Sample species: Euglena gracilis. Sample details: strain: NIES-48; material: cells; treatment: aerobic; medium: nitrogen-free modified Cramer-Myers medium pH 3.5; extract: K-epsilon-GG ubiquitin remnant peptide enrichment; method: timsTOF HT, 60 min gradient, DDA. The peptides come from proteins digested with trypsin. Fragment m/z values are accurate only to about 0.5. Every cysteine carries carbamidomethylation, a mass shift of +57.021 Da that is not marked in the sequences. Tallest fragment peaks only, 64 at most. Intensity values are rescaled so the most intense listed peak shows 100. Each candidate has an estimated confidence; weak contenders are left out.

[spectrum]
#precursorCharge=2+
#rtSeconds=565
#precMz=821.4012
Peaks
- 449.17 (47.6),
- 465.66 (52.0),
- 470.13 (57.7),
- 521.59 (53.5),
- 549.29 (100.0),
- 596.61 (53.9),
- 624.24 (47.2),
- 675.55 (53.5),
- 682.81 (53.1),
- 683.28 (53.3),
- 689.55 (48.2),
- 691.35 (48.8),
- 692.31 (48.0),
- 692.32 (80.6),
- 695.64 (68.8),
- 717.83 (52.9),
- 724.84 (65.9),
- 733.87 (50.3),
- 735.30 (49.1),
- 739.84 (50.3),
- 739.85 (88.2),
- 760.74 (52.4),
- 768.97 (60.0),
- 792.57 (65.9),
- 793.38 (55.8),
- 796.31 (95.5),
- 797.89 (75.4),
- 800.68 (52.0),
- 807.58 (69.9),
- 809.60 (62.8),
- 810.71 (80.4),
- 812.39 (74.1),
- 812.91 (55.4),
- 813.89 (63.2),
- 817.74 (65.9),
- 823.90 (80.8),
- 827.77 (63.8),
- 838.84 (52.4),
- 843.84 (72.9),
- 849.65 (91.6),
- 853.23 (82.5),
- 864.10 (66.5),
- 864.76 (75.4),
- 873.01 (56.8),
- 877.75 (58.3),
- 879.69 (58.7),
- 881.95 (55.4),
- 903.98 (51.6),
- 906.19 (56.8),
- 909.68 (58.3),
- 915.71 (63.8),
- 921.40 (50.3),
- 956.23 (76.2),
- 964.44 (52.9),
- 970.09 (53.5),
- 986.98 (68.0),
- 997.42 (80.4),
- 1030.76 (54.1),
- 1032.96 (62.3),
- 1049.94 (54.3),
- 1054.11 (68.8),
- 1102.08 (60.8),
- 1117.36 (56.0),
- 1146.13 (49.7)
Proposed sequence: YPSTKSGEETTSLK[+114.0429]
P(correct): 0.60
Also possible: YPSTK[+114.0429]SGEETTSLK, probability 0.30
Assigned peaks, taking the likeliest candidate: 449.17 -> b4; 792.57 -> y6; 812.39 -> precursor-H2O 2+; 921.40 -> y7